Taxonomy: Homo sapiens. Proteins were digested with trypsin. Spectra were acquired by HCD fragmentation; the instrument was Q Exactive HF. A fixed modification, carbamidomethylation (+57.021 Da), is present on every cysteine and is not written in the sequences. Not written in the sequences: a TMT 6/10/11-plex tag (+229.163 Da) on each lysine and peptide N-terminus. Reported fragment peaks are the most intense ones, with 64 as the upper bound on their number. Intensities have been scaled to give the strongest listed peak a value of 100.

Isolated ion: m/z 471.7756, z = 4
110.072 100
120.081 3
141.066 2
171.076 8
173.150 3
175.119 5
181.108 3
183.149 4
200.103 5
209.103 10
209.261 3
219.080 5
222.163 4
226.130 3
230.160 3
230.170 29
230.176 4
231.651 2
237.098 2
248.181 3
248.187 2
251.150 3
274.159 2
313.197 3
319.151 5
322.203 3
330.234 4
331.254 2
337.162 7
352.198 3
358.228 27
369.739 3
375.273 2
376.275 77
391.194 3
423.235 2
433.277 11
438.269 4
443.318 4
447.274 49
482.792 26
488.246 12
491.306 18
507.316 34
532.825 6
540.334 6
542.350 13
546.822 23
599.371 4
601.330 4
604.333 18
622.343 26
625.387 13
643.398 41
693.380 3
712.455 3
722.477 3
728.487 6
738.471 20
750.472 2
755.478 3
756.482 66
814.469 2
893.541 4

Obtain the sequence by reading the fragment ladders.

The precursor ion (m/z 471.7756, charge 4+) has a neutral mass of 1883.073 Da.

y ions read from the C-terminal end; the starting point is water plus a proton (19.018):
y1 376.275: +357.257 = K(+229.16)
y2 507.316: +131.041 = M
y3 622.343: +115.027 = D
y4 693.380: +71.037 = A
From the final y ion to the whole peptide (MH+): 1190.70 = a gap, left open

b series from the N-terminal end, starting value H+ (1.007):
b1 358.228: +357.221 = Q with the terminal +229.16
b3 542.350: +184.122 = a gap (could be A + L/I, in either order)
b4 643.398: +101.048 = T
b5 756.482: +113.084 = L/I
b6 893.541: +137.059 = H

Joining the ladders at b 893.541 and y 693.380: 298.17 = a gap, left open

That gives Q[184.122]TLH[298.17]ADMK; these steps do not settle the rest. Any L could be I.

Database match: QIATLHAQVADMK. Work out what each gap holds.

184.122 Da is IA, whose residues add up to 184.121.
298.17 Da is AQV, whose residues add up to 298.164.
Total: 1883.070 Da calculated, 1883.073 Da from the precursor.

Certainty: 99%
Identified fragments:
imm H	110.072
internal HA-CO	181.108
internal AQ	200.103
internal HA	209.103
cleaved tag	230.170
internal LH	251.150
a1	330.234
internal HAQ	337.162
internal TLH	352.198
b1	358.228
y1	376.275
internal ATLH	423.235
b6-H2O++	438.269
a2	443.318
b6++	447.274
b7++	482.792
y2	507.316
b3	542.350
b8++	546.822
y3-H2O	604.333
y3	622.343
b4-H2O	625.387
b4	643.398
y4	693.380
a5	728.487
b5-H2O	738.471
b5	756.482
b6	893.541